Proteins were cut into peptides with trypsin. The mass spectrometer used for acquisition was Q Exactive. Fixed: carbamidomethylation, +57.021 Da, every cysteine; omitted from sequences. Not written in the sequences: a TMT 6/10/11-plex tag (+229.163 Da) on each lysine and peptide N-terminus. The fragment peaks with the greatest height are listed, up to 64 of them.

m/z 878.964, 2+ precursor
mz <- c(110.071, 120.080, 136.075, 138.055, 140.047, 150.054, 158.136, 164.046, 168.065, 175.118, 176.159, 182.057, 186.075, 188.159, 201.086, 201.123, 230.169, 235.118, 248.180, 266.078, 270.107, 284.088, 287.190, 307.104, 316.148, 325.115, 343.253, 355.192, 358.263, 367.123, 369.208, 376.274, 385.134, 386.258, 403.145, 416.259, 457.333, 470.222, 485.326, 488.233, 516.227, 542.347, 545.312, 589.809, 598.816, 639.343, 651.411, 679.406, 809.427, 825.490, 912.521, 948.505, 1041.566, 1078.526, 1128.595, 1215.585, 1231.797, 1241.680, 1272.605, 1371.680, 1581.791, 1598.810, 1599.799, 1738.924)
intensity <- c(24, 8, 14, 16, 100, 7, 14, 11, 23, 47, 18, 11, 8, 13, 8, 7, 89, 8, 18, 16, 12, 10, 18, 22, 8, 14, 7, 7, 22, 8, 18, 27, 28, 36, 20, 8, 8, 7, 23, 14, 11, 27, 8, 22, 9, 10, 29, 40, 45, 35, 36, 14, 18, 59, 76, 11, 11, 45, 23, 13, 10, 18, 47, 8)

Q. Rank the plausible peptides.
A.
* GVVGHPGDFTVWTR (confidence 99%)

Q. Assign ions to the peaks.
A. 110.071 -> immonium H | 120.080 -> immonium F | 175.118 -> y1 | 230.169 -> intact tag | 270.107 -> internal PGD | 287.190 -> b1 | 358.263 -> a2 | 386.258 -> b2 | 457.333 -> a3 | 485.326 -> b3 | 542.347 -> b4 | 589.809 -> b10-H2O^2 | 598.816 -> b10^2 | 639.343 -> b11-H2O^2 | 651.411 -> a5 | 679.406 -> b5 | 809.427 -> y6 | 948.505 -> b8 | 1078.526 -> y9 | 1215.585 -> y10 | 1272.605 -> y11 | 1371.680 -> y12

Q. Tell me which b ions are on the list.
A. b1, b2, b3, b4, b5, b8 and b10.